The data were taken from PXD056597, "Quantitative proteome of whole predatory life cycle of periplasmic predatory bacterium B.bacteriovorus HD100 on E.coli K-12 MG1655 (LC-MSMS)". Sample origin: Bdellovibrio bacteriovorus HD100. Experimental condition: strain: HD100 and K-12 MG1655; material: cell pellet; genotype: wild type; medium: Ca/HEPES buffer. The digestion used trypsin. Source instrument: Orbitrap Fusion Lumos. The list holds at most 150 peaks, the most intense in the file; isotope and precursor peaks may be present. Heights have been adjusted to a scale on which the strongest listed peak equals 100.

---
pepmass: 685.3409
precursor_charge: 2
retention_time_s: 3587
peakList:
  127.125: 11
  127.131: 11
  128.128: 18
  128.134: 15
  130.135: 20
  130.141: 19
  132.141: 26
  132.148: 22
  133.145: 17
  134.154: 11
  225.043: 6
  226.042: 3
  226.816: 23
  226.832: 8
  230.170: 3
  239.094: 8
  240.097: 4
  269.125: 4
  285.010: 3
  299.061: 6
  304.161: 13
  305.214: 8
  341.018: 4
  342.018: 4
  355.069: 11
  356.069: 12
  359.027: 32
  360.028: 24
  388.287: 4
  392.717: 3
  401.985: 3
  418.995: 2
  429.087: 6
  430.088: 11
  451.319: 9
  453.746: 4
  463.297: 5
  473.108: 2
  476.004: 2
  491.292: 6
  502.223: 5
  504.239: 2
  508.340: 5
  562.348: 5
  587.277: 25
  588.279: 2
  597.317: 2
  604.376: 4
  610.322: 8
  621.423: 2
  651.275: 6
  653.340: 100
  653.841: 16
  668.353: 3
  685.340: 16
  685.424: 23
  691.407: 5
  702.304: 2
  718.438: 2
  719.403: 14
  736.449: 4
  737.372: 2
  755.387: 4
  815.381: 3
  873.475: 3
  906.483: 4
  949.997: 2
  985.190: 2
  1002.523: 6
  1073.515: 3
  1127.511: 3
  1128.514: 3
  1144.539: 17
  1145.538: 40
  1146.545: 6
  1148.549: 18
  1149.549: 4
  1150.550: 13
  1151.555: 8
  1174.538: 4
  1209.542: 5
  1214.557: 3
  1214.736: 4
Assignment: (+304.21)-WLDM(+15.99)AEER
Confidence in the match: very likely, 90%
Modifications: a TMTpro tag on the N-terminus and oxidation on M4 | Molecular formula: C53[13C]7H93N13[15N]2O19S | Monoisotopic mass: 1368.6668 Da | Bond coverage: 5 of 7 | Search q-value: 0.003 | Protein match: Urocanate hydratase (hutU, Q6MJM2) | Residues the ladder does not order: A5-E6, E7-R8
Peak labels: 304.161: y2+, 504.239: y4+, 651.275: y5+, 491.292: b1+, 604.376: b2+, 719.403: b3+, 587.277: y5-CH4SO+, 702.304: y6-CH4SO+, 815.381: y7-CH4SO+, 873.475: b5-CH4SO+, 1002.523: b6-CH4SO+, 463.297: a1+, 691.407: a3+, 653.340: p-CH4SO++, 685.340: p++, 305.214: tag ion, 127.125: reporter ion, 127.131: reporter ion, 128.128: reporter ion, 128.134: reporter ion, 130.135: reporter ion, 130.141: reporter ion, 132.141: reporter ion, 132.148: reporter ion, 133.145: reporter ion, 134.154: reporter ion, 588.279: y5-CH4SO+ isotope, 653.841: p-CH4SO++ isotope